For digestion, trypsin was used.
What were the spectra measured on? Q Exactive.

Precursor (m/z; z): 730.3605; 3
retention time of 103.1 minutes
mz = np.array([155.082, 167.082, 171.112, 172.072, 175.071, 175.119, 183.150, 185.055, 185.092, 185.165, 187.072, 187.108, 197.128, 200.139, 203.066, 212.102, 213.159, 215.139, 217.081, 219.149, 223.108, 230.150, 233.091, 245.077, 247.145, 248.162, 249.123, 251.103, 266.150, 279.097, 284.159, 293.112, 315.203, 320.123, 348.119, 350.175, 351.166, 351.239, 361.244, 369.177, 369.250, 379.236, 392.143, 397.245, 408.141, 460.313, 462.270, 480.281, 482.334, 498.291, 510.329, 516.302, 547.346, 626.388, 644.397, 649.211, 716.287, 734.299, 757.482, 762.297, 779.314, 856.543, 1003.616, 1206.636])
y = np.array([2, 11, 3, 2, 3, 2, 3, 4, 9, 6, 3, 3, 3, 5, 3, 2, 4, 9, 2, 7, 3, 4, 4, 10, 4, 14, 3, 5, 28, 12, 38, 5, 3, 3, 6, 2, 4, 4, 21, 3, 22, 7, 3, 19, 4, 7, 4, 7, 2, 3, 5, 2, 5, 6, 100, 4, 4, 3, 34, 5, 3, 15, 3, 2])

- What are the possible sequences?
  DSYENGIYDEFVLPSVITK
Confidence: near certain

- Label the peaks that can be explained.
  int PS-H2O = 167.082; int GI = 171.112; int NG = 172.072; a2 = 175.071; b2-H2O = 185.055; int PS = 185.092; int VL-CO = 185.165; int SV = 187.108; int IT-H2O = 197.128; b2 = 203.066; int VL = 213.159; int IT = 215.139; int DE-CO = 217.081; int FV-CO = 219.149; int SY-CO = 223.108; y2-H2O = 230.150; int SY-H2O = 233.091; int DE = 245.077; int FV = 247.145; y2 = 248.162; int SY = 251.103; int PSV-H2O = 266.150; int YD = 279.097; int PSV = 284.159; int YE = 293.112; b3-H2O = 348.119; y3 = 361.244; int DEF = 392.143; int VLPS = 397.245; int YDE = 408.141; y4 = 460.313; int PSVIT = 498.291; y5 = 547.346; y6-H2O = 626.388; y6 = 644.397; b6-NH3 = 649.211; y7 = 757.482; b7-NH3 = 762.297; b7 = 779.314; y8 = 856.543; y9 = 1003.616

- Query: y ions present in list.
  y2, y3, y4, y5, y6, y7, y8 and y9.

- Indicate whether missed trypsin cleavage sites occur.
  No missed cleavages.

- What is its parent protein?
  2,3-bisphosphoglycerate-independent phosphoglycerate mutase (gpmI, A0A0B6A9S2), residues 222 to 240.

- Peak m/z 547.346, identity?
  The peak at m/z 547.346 comes from y5, that is, the last 5 residues (SVITK), charge 1+.